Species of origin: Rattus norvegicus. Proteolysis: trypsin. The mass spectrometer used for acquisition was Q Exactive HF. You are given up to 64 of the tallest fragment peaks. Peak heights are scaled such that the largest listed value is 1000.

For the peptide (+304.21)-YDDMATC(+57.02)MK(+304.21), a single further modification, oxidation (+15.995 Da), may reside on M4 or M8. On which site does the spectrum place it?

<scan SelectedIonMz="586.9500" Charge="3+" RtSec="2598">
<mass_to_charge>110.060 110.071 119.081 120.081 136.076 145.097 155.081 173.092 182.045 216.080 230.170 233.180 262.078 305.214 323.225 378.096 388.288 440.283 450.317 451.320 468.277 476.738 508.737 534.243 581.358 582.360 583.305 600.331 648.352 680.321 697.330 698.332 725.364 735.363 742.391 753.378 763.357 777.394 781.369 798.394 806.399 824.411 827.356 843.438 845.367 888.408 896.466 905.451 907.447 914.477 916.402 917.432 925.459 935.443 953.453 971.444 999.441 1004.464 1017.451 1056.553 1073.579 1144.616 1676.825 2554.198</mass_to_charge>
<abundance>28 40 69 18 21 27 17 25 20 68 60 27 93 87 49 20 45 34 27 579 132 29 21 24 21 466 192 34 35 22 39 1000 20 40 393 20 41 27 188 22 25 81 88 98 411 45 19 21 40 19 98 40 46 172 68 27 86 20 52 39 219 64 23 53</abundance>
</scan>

The peptide is (+304.21)-YDDM(+15.99)ATC(+57.02)MK(+304.21), with the modification on M4. Ion(s) y2 at 582.360, y3 at 742.391 and b4 at 845.367: match for M4, no match for M8.

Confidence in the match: 99%
Annotation:
- b3, 698.332
- y1, 451.320
- y2, 582.360
- b4, 845.367
- y3, 742.391
- b2, 583.305
- b4-64, 781.369
- b1, 468.277
- y4, 843.438
- b5, 916.402
- b4-18, 827.356
- whole tag, 305.214
- b6-18, 999.441
- b6-64, 953.453
- b6, 1017.451
- a5, 888.408
- a1, 440.283
- internal AT-28, 145.097
- internal AT, 173.092
- b3-18, 680.321
- Y immonium, 136.076
- internal DDM(+15.99), 378.096
- y3-17, 725.364
- y5, 914.477
- y5-18, 896.466
- internal AT-18, 155.081